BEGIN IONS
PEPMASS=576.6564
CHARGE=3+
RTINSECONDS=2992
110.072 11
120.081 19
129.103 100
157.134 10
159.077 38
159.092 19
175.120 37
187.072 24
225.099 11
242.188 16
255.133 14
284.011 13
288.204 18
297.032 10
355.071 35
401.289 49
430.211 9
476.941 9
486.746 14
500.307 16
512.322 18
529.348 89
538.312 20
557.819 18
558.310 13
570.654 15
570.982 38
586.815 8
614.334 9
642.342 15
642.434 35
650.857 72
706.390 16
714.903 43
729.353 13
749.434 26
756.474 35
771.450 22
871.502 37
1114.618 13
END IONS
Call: N[Deamidated]ALKWDKDNLQILR
P(correct): 0.99
Other contenders: none close
PTMs: deamidation on N1
Calculated monoisotopic mass: 1726.9366 Da
Precursor error: +6.2 ppm
Share of listed intensity explained: 75%
Cleavages seen: 13 of 13
Organism: Homo sapiens
Precursor neutral mass: 1726.947 Da
Interpreted peaks: {"159.077": "a2", "159.092": "W immonium", "175.120": "y1", "187.072": "b2", "242.188": "internal LK", "288.204": "y2", "401.289": "y3", "430.211": "internal KWD", "476.941": "y11^3", "486.746": "b8^2", "500.307": "y8^2", "512.322": "y4-NH3", "529.348": "y4", "538.312": "y13^3", "557.819": "y9^2", "558.310": "internal KWDK", "570.654": "p-H2O^3", "570.982": "p-NH3^3", "614.334": "b5", "642.342": "y10-NH3^2", "642.434": "y5", "650.857": "y10^2", "706.390": "y11-NH3^2", "714.903": "y11^2", "729.353": "b6", "756.474": "y6", "771.450": "y12^2", "871.502": "y7", "1114.618": "y9"}

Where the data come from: In terms of species, the sample is from Homo sapiens. Protease for the digest: trypsin. Ions fragmented via HCD.